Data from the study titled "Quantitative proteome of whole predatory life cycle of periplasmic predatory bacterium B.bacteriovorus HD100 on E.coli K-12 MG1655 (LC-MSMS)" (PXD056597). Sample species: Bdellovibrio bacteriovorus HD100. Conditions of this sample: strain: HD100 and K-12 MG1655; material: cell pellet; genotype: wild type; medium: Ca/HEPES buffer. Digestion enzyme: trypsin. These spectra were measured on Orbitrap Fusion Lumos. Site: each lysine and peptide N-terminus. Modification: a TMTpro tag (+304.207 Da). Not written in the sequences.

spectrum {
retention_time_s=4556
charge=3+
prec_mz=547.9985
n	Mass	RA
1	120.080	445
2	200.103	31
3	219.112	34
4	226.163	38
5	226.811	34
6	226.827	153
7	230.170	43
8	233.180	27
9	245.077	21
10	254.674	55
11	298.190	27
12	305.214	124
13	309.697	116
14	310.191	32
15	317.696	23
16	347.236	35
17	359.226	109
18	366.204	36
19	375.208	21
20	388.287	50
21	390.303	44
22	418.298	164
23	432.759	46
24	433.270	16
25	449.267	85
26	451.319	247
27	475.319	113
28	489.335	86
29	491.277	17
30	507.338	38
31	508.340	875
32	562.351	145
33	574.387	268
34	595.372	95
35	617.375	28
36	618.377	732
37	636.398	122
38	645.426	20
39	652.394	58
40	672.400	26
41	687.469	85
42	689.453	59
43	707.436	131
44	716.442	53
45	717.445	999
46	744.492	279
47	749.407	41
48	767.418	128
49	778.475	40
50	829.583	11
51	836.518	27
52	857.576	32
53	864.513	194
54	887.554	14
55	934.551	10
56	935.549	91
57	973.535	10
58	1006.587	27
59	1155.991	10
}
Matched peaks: 120.080 [imm F] | 200.103 [internal AQ] | 219.112 [internal FA] | 226.163 [y1++] | 254.674 [y2++] | 305.214 [intact tag] | 310.191 [y3-NH3++] | 390.303 [a1] | 418.298 [b1] | 451.319 [y1] | 489.335 [b2] | 508.340 [y2] | 618.377 [b3] | 636.398 [y3] | 689.453 [a4] | 707.436 [y4] | 717.445 [b4] | 778.475 [y5] | 836.518 [a5] | 864.513 [b5] | 935.549 [b6] | 1006.587 [b7]
Proposed peptides:
#1 LAEVFAAQGK 99%
Mods: only the fixed ones
Mass error: -0.6 ppm
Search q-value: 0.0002
Taxon: Bdellovibrio bacteriovorus